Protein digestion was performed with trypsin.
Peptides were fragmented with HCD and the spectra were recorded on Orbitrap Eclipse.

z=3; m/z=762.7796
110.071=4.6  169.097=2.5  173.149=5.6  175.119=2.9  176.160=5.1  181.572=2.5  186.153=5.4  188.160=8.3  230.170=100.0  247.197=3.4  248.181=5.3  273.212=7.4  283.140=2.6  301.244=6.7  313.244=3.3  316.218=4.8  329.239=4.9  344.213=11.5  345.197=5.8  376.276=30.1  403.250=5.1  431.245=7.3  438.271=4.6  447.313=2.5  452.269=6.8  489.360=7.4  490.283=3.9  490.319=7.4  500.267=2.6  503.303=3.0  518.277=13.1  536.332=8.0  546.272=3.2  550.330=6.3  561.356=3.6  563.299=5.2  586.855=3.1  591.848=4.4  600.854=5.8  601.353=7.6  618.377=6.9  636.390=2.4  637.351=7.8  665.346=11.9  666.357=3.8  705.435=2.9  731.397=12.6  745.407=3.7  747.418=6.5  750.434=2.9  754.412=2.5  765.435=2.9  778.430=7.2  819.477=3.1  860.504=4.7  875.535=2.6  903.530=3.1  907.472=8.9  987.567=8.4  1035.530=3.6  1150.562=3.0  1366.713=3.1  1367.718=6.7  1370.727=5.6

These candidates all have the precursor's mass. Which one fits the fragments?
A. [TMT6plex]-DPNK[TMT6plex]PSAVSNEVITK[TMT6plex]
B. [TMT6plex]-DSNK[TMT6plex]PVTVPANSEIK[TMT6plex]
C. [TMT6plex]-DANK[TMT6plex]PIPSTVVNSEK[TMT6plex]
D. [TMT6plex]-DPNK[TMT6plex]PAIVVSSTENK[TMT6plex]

Choice B ([TMT6plex]-DSNK[TMT6plex]PVTVPANSEIK[TMT6plex]). Matching the b and y ions to the spectrum gives 2 for A, 11 for B, 3 for C and 3 for D.

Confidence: 99%
Annotated peaks: 230.170 [intact tag], 283.140 [int(PAN)], 344.213 [y4-18^2], 345.197 [b1], 376.276 [y1], 452.269 [b4^2], 489.360 [y2], 518.277 [a3], 546.272 [b3], 550.330 [b6^2], 591.848 [b7-18^2], 600.854 [b7^2], 601.353 [b7^2 iso1], 705.435 [y4], 819.477 [y5], 875.535 [a4], 903.530 [b4], 987.567 [y7]
Likely also present: [TMT6plex]-NSSFLEQNK[TMT6plex] (2+), giving 431.245 [b2], 490.319 [y2], 618.377 [y3], 665.346 [b4], 747.418 [y4], 778.430 [b5], 860.504 [y5], 907.472 [b6], 1035.530 [b7]